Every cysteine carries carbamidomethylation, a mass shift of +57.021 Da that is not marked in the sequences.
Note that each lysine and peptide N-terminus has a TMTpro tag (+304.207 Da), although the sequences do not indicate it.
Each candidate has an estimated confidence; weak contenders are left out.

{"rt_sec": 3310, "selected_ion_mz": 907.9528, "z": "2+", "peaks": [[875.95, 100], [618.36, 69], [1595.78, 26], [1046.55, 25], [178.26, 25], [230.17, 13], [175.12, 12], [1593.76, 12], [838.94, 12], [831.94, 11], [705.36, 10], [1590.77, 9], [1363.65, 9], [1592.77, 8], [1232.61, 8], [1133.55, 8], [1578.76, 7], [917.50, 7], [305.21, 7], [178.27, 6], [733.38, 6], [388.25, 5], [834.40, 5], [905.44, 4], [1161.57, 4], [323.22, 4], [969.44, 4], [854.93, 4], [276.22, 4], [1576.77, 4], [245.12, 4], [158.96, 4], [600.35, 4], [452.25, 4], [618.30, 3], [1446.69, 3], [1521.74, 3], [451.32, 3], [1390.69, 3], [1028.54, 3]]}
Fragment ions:
- 175.12: y1
- 618.36: y6
- 733.38: y7
- 917.50: y9
- 1046.55: y10
- 1161.57: y11
- 1232.61: y12
- 1363.65: y13
- 452.25: b1
- 969.44: b6
- 245.12: y2-NH3
- 600.35: y6-H2O
- 1028.54: y10-H2O
- 705.36: b4-CH4SO
- 834.40: b5-CH4SO
- 905.44: b6-CH4SO
- 1133.55: b8-CH4SO
- 1390.69: b11-CH4SO
- 875.95: parent-CH4SO 2+
- 305.21: tag ion
Peptide call: M[Oxidation]MADEALDSGLVSR
Probability correct: 99%
Modified residues: oxidation on M1
Error: +2.0 ppm
Share of listed intensity explained: 64%
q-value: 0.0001
Species: Mus musculus
Measured neutral mass: 1813.891 Da

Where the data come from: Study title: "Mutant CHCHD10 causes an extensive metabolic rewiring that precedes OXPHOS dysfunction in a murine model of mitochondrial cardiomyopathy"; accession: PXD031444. Taxon: Mus musculus. The sample: material: heart. Cleavage enzyme: trypsin. Mass spectrometer Orbitrap Fusion Lumos, fragmentation HCD.